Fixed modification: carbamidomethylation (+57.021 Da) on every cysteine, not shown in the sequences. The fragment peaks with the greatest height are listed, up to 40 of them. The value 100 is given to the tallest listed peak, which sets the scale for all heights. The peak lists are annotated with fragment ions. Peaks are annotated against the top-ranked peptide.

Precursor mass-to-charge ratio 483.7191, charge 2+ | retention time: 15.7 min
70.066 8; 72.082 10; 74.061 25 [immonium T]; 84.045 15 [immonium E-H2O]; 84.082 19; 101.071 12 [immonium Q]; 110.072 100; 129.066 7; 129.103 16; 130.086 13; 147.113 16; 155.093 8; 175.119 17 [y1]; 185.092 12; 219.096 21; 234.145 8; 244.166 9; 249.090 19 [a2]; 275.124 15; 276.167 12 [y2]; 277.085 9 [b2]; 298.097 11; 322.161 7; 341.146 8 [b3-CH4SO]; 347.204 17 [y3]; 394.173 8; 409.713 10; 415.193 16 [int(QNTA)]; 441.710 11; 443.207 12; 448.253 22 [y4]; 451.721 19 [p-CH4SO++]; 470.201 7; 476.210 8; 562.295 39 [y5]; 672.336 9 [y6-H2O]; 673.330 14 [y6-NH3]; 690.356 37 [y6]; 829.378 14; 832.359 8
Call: M[Oxidation]EQNTATR
P(correct): 99%
Chemical formula: C36H63N13O16S
Calculated monoisotopic mass: 965.4236 Da
Intensity explained: 45%
Cleavages seen: 6 of 7
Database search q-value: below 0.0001
Species: Drosophila melanogaster
Neutral mass: 965.424 Da
Order taken from the database: M1-E2

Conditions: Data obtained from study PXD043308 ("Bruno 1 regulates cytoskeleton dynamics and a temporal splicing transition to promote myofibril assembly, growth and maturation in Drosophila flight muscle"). Organism(s): Drosophila melanogaster. Conditions of this sample: material: flight muscle. The protease here was trypsin. Measured on Q Exactive HF (HCD).